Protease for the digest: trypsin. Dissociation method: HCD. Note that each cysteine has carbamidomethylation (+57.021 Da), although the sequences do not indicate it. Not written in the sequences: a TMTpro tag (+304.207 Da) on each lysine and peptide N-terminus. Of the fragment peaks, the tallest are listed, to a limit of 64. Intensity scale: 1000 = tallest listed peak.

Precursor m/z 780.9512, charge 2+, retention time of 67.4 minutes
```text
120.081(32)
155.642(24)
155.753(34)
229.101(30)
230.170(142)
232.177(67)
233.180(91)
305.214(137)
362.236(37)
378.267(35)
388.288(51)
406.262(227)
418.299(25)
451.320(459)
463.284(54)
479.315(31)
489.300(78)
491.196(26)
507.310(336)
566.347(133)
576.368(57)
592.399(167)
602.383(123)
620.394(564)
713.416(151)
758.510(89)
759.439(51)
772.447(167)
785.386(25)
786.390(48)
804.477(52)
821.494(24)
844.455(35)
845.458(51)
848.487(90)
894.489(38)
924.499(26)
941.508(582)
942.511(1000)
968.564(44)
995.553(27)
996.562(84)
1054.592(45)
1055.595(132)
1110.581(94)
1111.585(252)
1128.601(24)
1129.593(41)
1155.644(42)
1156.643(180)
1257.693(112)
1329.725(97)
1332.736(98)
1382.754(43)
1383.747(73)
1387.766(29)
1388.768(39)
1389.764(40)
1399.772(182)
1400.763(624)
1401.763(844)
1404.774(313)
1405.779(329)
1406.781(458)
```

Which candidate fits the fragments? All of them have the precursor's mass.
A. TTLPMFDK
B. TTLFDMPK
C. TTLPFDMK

A. Ion matches (b and y): 13 for A, 8 for B and 9 for C.

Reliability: very strong
Peak annotations: 451.320 [y1+ +K]; 566.347 [y2+ +D]; 713.416 [y3+ +F]; 844.455 [y4+ +M]; 941.508 [y5+ +P]; 1054.592 [y6+ +L]; 1155.644 [y7+ +T]; 406.262 [b1+ +T]; 507.310 [b2+ +T]; 620.394 [b3+ +L]; 848.487 [b5+ +PM]; 995.553 [b6+ +F]; 1110.581 [b7+ +D]; 489.300 [b2-H2O+]; 602.383 [b3-H2O+]; 378.267 [a1+]; 479.315 [a2+]; 592.399 [a3+]; 491.196 [internal PMFD]; 120.081 [immonium F]; 305.214 [cleaved tag]